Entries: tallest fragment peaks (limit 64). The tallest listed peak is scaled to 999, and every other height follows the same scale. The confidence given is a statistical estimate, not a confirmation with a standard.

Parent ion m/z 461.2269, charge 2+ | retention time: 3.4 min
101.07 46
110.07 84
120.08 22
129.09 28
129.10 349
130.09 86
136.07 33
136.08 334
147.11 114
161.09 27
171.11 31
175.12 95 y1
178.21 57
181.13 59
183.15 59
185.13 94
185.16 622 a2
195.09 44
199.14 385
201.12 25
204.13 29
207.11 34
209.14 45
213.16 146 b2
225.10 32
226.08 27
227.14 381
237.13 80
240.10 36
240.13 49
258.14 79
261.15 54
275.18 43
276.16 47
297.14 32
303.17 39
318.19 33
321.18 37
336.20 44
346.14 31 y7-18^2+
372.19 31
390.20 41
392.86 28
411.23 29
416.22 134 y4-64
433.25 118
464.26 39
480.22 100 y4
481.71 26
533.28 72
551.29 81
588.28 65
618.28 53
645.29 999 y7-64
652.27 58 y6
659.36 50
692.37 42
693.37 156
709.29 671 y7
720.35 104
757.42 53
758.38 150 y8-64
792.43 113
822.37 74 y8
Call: VLGGDSAM[Oxidation]R (98%)
Mods: oxidation on M8; Formula: C36H64N12O14S; Precursor mass error: +0.7 ppm; Matched intensity: 43%; Order not fixed by the main ion series: G4-D5, S6-M8

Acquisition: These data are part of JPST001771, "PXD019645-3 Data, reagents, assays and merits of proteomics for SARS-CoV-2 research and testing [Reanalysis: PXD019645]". Sample details: material: cells. Peptides were generated by digestion with trypsin. Note that the instrument was Orbitrap Fusion Lumos.